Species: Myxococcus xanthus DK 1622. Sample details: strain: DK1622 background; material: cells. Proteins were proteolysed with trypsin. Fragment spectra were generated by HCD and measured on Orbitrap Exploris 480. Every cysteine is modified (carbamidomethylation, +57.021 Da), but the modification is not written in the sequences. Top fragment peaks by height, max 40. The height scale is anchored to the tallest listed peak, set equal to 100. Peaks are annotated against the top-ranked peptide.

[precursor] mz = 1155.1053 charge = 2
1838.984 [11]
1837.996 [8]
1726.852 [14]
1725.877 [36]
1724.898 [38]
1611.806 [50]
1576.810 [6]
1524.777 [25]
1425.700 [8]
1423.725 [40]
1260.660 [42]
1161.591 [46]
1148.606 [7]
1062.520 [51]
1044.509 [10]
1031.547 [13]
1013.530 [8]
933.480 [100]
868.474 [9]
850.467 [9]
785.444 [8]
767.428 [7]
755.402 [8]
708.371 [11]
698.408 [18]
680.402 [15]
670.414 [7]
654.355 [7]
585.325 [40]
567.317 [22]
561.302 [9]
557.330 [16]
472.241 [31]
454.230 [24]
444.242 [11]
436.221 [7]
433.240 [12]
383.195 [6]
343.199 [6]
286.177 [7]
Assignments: y4 (433.240) | y5 +Q (561.302) | y6 +F (708.371) | y8 +PQ (933.480) | y9 +E (1062.520) | y10 +V (1161.591) | y11 +V (1260.660) | y12 +Y (1423.725) | y13 +T (1524.777) | y14 +S (1611.806) | y15 +L (1724.898) | y16 +I (1837.996) | b5 (472.241) | b6 +I (585.325) | b7 +L (698.408) | b8 +S (785.444) | b11 +TYV (1148.606) | y9-H2O (1044.509) | b4-H2O (383.195) | b5-H2O (454.230) | b6-H2O (567.317) | b7-H2O (680.402) | b8-H2O (767.428) | b9-H2O (868.474) | b10-H2O (1031.547) | a6 (557.330) | a7 (670.414) | internal-ITA (286.177) | internal-GITA (343.199) | y16 iso1 (1838.984)
Proposed peptides:
#1 EGITAILSTYVVEPQFQGQTK - 0.98
Formula: C104H165N25O34 | Calculated mass: 2308.1951 Da | Backbone bonds with an ion: 12 of 20 | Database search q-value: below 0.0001 | From protein: DNA topoisomerase (ATP-hydrolyzing) (MXAN_2483, Q1D9H0) | Residues: 324-344 | Measured neutral mass: 2308.196 Da | Order not shown by the fragments: E1-A5, P14-Q15, G18-K21